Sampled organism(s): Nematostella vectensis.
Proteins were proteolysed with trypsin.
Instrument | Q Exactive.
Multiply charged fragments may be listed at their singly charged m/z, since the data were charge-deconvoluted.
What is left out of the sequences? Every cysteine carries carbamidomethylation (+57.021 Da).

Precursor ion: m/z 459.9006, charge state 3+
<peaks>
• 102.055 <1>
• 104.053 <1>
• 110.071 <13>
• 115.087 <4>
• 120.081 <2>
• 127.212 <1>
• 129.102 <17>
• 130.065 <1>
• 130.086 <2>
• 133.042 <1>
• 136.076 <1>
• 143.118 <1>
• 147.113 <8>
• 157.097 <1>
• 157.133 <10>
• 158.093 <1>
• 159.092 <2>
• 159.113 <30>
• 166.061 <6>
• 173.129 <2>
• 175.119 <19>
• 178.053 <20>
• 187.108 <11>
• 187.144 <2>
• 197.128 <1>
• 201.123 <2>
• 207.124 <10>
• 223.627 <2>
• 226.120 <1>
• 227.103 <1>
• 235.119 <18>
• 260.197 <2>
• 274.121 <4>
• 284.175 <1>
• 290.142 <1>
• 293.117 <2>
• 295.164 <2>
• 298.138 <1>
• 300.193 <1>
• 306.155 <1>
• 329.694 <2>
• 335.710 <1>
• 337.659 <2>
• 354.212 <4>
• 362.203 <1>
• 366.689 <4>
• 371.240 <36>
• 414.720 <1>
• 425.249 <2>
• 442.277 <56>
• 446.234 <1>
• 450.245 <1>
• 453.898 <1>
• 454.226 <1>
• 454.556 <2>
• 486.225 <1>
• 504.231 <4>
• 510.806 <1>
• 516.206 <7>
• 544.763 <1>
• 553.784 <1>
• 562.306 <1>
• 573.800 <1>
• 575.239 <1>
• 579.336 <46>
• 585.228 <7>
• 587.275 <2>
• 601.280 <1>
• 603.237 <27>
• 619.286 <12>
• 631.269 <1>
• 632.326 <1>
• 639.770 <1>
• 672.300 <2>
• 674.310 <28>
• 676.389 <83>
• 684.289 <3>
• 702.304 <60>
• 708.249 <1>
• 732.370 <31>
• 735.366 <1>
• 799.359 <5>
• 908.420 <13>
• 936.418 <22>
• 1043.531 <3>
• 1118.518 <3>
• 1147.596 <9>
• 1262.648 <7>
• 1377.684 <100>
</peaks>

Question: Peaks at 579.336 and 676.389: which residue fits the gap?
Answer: Difference 97.053, in line with proline (P) (residue mass 97.053).

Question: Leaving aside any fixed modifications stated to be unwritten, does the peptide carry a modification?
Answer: No, none to report.

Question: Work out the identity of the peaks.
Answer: 102.055 [imm(E)], 110.071 [imm(H)], 158.093 [y(1)-NH3], 159.113 [int(SV-CO)], 175.119 [y(1)], 187.108 [int(SV)], 197.128 [int(VP)], 207.124 [int(PH-CO)], 235.119 [int(PH)], 293.117 [b(5)-H2O^2+], 306.155 [int(PHA)], 354.212 [y(3)-NH3], 371.240 [y(3)], 425.249 [y(4)-NH3], 442.277 [y(4)], 453.898 [p-H2O^3+], 454.226 [p-NH3^3+], 454.556 [p-NH3^3+ M+1], 504.231 [b(9)^2+], 516.206 [b(4)], 553.784 [y(10)^2+], 562.306 [y(5)-NH3], 575.239 [a(5)], 579.336 [y(5)], 585.228 [b(5)-H2O], 603.237 [b(5)], 674.310 [a(6)], 676.389 [y(6)], 684.289 [b(6)-H2O], 702.304 [b(6)], 799.359 [b(7)], 908.420 [a(8)], 936.418 [b(8)], 1377.684 [p]

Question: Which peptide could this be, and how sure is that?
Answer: DRDESVPHAPVR
P(correct): 0.99

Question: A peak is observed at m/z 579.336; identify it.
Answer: The m/z 579.336 peak is y(5), meaning the last 5 residues (HAPVR), charge 1+.